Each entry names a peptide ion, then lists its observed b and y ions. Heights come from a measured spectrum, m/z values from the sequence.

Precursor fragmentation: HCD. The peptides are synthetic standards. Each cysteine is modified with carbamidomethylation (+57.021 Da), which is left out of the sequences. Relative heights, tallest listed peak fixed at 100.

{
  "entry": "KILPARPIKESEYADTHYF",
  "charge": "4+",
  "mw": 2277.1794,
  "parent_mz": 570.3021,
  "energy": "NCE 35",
  "Mz": [166.086, 242.186, 329.150, 340.234, 355.270, 445.303, 454.942, 458.695, 466.208, 567.256, 571.317, 573.872, 605.000, 617.388, 641.979, 650.686, 679.674, 681.909, 682.283, 753.320, 856.473, 906.996, 916.384, 962.465, 1132.458],
  "relInt": [78.3, 26.1, 100.0, 8.7, 39.1, 21.7, 4.3, 8.7, 47.8, 52.2, 13.0, 8.7, 4.3, 4.3, 26.1, 4.3, 17.4, 13.0, 39.1, 52.2, 13.0, 8.7, 21.7, 30.4, 4.3],
  "annotation": ["y1", "b2", "y2", "b6++", "b3", "b8++", "b12+++", "y7++", "y3", "y4", "b15+++", "b10++", "b16+++", "b11++", "y16+++", "b17+++", "y17+++", "b12++", "y5", "y6", "b15++", "b16++", "y7", "y16++", "y9"]
}

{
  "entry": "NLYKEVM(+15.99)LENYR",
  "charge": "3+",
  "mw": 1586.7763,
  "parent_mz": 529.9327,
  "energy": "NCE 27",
  "Mz": [175.119, 228.134, 338.182, 347.680, 391.198, 421.197, 447.723, 452.225, 581.268, 599.300, 648.335, 680.832, 694.352, 737.374, 747.404, 841.387, 894.439, 940.456, 1069.498],
  "relInt": [2.0, 13.0, 3.0, 2.0, 3.0, 7.0, 3.0, 16.0, 21.0, 22.0, 3.0, 100.0, 32.0, 10.0, 3.0, 8.0, 3.0, 6.0, 11.0],
  "annotation": ["y1", "b2", "y2", "y5++", "b3", "y6++", "b7++", "y3", "y4", "y9++", "b5", "y10++", "y5", "y11++", "b6", "y6", "b7", "y7", "y8"]
}

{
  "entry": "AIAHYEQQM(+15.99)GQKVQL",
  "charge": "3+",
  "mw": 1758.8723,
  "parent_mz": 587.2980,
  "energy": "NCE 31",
  "Mz": [132.102, 185.128, 256.166, 260.160, 343.169, 359.229, 393.224, 407.198, 471.227, 487.324, 544.745, 556.288, 573.256, 615.382, 637.285, 672.404, 685.330, 701.333, 750.867, 788.383, 813.389, 814.896, 819.439, 941.448, 947.498, 1088.483, 1273.563],
  "relInt": [96.3, 51.9, 7.4, 40.7, 7.4, 7.4, 48.1, 55.6, 48.1, 29.6, 25.9, 48.1, 11.1, 11.1, 14.8, 88.9, 85.2, 25.9, 85.2, 11.1, 100.0, 37.0, 55.6, 48.1, 18.5, 11.1, 25.9],
  "annotation": ["y1", "b2", "b3", "y2", "b6++", "y3", "b4", "b7++", "b8++", "y4", "b9++", "b5", "b10++", "y5", "b11++", "y6", "b6", "b12++", "b13++", "y13++", "b7", "b14++", "y7", "b8", "y8", "b9", "b11"]
}

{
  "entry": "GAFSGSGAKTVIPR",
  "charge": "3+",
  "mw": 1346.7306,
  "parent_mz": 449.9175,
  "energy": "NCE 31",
  "Mz": [129.066, 175.119, 272.172, 276.134, 357.237, 363.166, 385.256, 421.266, 464.782, 484.324, 493.293, 536.809, 585.372, 610.343, 713.467, 784.504, 841.525, 985.579],
  "relInt": [10.0, 15.0, 13.0, 3.0, 2.0, 1.0, 10.0, 5.0, 10.0, 7.0, 37.0, 100.0, 23.0, 52.0, 9.0, 3.0, 4.0, 3.0],
  "annotation": ["b2", "y1", "y2", "b3", "y6++", "b4", "y3", "y8++", "y9++", "y4", "y10++", "y11++", "y5", "y12++", "y6", "y7", "y8", "y10"]
}

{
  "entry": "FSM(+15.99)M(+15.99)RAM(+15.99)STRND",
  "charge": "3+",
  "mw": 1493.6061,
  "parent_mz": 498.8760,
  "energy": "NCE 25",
  "Mz": [235.108, 343.143, 378.662, 382.143, 452.180, 483.725, 505.237, 557.242, 592.269, 630.760, 674.276, 739.304, 810.341],
  "relInt": [18.0, 3.0, 3.0, 2.0, 3.0, 9.0, 2.0, 25.0, 7.0, 70.0, 100.0, 2.0, 1.0],
  "annotation": ["b2", "b5++", "b6++", "b3", "b7++", "y8++", "y4", "y9++", "y5", "y10++", "y11++", "y6", "y7"]
}

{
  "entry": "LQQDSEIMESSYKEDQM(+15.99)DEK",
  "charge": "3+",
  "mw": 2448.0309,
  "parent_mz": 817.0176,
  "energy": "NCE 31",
  "Mz": [147.113, 242.150, 276.155, 370.208, 391.182, 519.724, 538.218, 601.256, 644.772, 666.276, 688.288, 752.809, 781.303, 818.329, 874.871, 910.346, 939.393, 982.909, 1038.441, 1040.422, 1104.451, 1151.970, 1201.504, 1288.536, 1375.568, 1504.611, 1635.651],
  "relInt": [15.0, 100.0, 35.0, 10.0, 12.0, 4.0, 10.0, 7.0, 4.0, 22.0, 26.0, 15.0, 14.0, 44.0, 37.0, 15.0, 15.0, 32.0, 20.0, 44.0, 47.0, 3.0, 10.0, 12.0, 24.0, 16.0, 18.0],
  "annotation": ["y1", "b2", "y2", "b3", "y3", "y8++", "y4", "y9++", "y10++", "y5", "y11++", "y12++", "y6", "y13++", "y14++", "y7", "y15++", "y16++", "y8", "y17++", "y18++", "b19++", "y9", "y10", "y11", "y12", "y13"]
}

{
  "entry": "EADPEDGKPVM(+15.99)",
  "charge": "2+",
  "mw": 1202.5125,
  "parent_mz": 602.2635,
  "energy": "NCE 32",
  "Mz": [166.053, 201.087, 265.122, 316.114, 362.174, 444.710, 490.269, 502.224, 547.291, 662.318, 791.360, 888.413, 1003.440],
  "relInt": [17.0, 5.0, 3.0, 5.0, 37.0, 100.0, 3.0, 8.0, 16.0, 21.0, 11.0, 22.0, 3.0],
  "annotation": ["y1", "b2", "y2", "b3", "y3", "y8++", "y4", "y9++", "y5", "y6", "y7", "y8", "y9"]
}

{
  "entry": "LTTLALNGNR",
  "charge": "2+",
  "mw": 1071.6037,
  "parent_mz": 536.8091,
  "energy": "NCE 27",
  "Mz": [175.119, 215.139, 289.162, 316.187, 322.677, 346.183, 379.219, 429.271, 429.743, 460.226, 480.267, 500.308, 573.310, 613.392, 644.347, 757.432, 858.479, 959.527],
  "relInt": [2.0, 43.0, 2.0, 11.0, 2.0, 13.0, 4.0, 5.0, 13.0, 39.0, 4.0, 7.0, 62.0, 2.0, 100.0, 33.0, 59.0, 10.0],
  "annotation": ["y1", "b2", "y2", "b3", "y6++", "y3", "y7++", "b4", "y8++", "y4", "y9++", "b5", "y5", "b6", "y6", "y7", "y8", "y9"]
}

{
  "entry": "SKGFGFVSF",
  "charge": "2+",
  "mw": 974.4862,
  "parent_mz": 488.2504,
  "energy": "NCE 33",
  "Mz": [166.086, 216.134, 253.118, 405.711, 420.224, 477.246, 624.314, 723.382, 810.414],
  "relInt": [100.0, 2.0, 71.0, 2.0, 4.0, 8.0, 41.0, 30.0, 13.0],
  "annotation": ["y1", "b2", "y2", "b8++", "b4", "b5", "b6", "b7", "b8"]
}

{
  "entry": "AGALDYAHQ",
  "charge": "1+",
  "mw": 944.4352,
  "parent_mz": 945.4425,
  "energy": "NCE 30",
  "Mz": [147.076, 200.103, 284.135, 313.187, 355.172, 428.214, 518.236, 591.277, 633.263, 662.314, 746.347, 799.373, 817.384, 874.405],
  "relInt": [10.0, 5.0, 100.0, 4.0, 33.0, 10.0, 21.0, 9.0, 13.0, 13.0, 6.0, 38.0, 11.0, 4.0],
  "annotation": ["y1", "b3", "y2", "b4", "y3", "b5", "y4", "b6", "y5", "b7", "y6", "b8", "y7", "y8"]
}

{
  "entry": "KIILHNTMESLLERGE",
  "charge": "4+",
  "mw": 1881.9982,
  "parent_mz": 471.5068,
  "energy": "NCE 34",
  "Mz": [148.060, 205.082, 242.186, 302.158, 355.270, 360.232, 361.183, 389.878, 410.756, 468.354, 476.276, 490.226, 540.797, 584.313, 603.310, 605.413, 716.394, 803.426, 820.504, 951.544, 1167.619],
  "relInt": [22.0, 3.0, 4.0, 15.0, 4.0, 4.0, 20.0, 1.0, 14.0, 3.0, 13.0, 100.0, 18.0, 27.0, 100.0, 3.0, 6.0, 3.0, 2.0, 2.0, 2.0],
  "annotation": ["y1", "y2", "b2", "y5++", "b3", "b6++", "y3", "b10+++", "b7++", "b4", "b8++", "y4", "b9++", "b10++", "y5", "b5", "y6", "y7", "b7", "b8", "b10"]
}

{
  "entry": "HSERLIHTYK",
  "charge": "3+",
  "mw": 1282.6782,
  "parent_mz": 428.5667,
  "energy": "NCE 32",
  "Mz": [147.113, 225.098, 255.625, 310.176, 368.709, 411.224, 437.238, 487.762, 510.242, 548.283, 569.294, 573.817, 623.326, 736.410, 873.469],
  "relInt": [93.0, 20.0, 7.0, 49.0, 22.0, 16.0, 100.0, 39.0, 16.0, 10.0, 15.0, 48.0, 10.0, 57.0, 8.0],
  "annotation": ["y1", "b2", "b4++", "y2", "b6++", "y3", "b7++", "b8++", "b4", "y4", "b9++", "y9++", "b5", "b6", "b7"]
}

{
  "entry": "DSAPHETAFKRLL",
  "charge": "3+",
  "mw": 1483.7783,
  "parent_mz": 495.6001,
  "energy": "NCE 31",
  "Mz": [132.102, 203.066, 245.186, 265.195, 274.103, 338.729, 401.287, 424.771, 489.293, 529.382, 557.822, 606.348, 641.867, 685.383, 747.488, 848.535, 977.578, 1114.637],
  "relInt": [16.0, 22.0, 2.0, 2.0, 2.0, 6.0, 5.0, 4.0, 7.0, 8.0, 57.0, 100.0, 23.0, 9.0, 5.0, 9.0, 12.0, 2.0],
  "annotation": ["y1", "b2", "y2", "y4++", "b3", "y5++", "y3", "y7++", "y8++", "y4", "y9++", "y10++", "y11++", "y12++", "y6", "y7", "y8", "y9"]
}